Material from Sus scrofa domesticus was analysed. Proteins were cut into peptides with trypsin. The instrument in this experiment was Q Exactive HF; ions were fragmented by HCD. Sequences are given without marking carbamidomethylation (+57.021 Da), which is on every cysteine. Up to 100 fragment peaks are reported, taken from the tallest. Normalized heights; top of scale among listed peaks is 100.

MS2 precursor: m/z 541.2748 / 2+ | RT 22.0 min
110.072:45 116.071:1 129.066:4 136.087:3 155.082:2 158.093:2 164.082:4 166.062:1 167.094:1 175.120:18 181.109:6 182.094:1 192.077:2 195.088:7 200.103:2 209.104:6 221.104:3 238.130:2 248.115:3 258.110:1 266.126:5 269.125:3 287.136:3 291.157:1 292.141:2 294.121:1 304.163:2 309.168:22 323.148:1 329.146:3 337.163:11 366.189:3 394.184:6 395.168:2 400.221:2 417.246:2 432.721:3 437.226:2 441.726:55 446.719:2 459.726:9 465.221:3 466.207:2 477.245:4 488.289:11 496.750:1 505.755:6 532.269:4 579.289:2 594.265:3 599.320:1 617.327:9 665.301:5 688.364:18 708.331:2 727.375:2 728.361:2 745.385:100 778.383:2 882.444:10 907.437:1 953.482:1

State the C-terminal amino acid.
The residue is arginine (R).

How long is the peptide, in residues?
The peptide is 11 residues long.

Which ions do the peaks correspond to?
y(1)	175.120
y(2)	304.163
y(3)	417.246
y(5)	617.327
y(5)^2	309.168
y(6)	688.364
y(7)	745.385
y(8)	882.444
y(8)^2	441.726
y(9)	953.482
y(9)^2	477.245
y(10)^2	505.755
b(2)	129.066
b(3)	200.103
b(4)	337.163
b(5)	394.184
b(6)	465.221
b(7)	594.265
b(8)	665.301
b(9)	778.383
b(10)	907.437
y(1)-17	158.093
y(2)-17	287.136
y(3)-17	400.221
y(5)-18	599.320
y(7)-18	727.375
y(7)-17	728.361
y(8)-18^2	432.721
y(10)-18^2	496.750
b(3)-18	182.094
a(5)	366.189
a(6)	437.226
precursor-18^2	532.269
int(HG-28)	167.094
int(AH-28)	181.109
int(HG)	195.088
int(AH)	209.104
int(GAE)	258.110
int(GAH)	266.126
int(GAHG)	323.148
int(GAEA)	329.146
int(HGAE)	395.168
Imm-H	110.072

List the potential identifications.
{"AGAHGAEALER": "99%"}

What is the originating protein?
Hemoglobin subunit alpha (HBA, P01965), residues 21 to 31 (not unique: other genes encoding it, 1).

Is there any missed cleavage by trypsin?
No.

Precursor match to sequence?
That is an error of +3.5 ppm, since the calculated m/z is 541.2729.